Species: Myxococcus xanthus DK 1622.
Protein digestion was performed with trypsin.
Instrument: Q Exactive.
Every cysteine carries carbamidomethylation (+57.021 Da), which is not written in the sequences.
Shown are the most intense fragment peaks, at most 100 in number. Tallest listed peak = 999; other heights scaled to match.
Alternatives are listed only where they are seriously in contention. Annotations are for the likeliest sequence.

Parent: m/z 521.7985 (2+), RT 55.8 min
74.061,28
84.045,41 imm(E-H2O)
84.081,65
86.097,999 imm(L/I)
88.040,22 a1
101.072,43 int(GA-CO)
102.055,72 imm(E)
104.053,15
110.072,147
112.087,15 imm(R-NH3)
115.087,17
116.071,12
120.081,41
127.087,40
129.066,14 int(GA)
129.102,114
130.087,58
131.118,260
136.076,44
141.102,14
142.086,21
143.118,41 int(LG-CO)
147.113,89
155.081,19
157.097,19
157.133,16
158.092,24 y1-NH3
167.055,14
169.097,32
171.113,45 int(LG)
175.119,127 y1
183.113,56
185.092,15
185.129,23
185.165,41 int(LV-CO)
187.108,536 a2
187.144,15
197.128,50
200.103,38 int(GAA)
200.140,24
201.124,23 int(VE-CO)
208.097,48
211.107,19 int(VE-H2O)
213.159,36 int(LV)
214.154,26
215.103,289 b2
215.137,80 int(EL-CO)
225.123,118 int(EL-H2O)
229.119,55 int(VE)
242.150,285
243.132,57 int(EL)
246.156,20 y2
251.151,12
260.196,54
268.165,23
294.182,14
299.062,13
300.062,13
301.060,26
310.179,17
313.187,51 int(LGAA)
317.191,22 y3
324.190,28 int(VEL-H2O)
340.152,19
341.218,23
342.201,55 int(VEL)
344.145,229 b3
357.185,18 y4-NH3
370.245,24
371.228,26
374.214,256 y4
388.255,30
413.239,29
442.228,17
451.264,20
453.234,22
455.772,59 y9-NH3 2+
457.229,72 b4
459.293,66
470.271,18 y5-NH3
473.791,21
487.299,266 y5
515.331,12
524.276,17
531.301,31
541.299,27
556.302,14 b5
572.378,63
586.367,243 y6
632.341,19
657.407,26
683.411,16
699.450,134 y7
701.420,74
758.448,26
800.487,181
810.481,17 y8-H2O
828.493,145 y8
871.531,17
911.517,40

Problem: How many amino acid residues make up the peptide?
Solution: 10 residues in total.

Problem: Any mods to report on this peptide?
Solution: Negative.

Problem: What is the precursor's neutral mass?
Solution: The value is 1041.582 Da, the product of (m/z − 1.00728) and 2.

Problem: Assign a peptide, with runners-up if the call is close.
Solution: DVELVLGAAR - firm
Apparently also in the isolation window: LQVELAQLK, charge 2, m/z 521.32; its peaks: 147.113 [y1] | 242.150 [b2] | 260.196 [y2] | 341.218 [b3] | 388.255 [y3] | 459.293 [y4] | 572.378 [y5] | 701.420 [y6] | 800.487 [y7]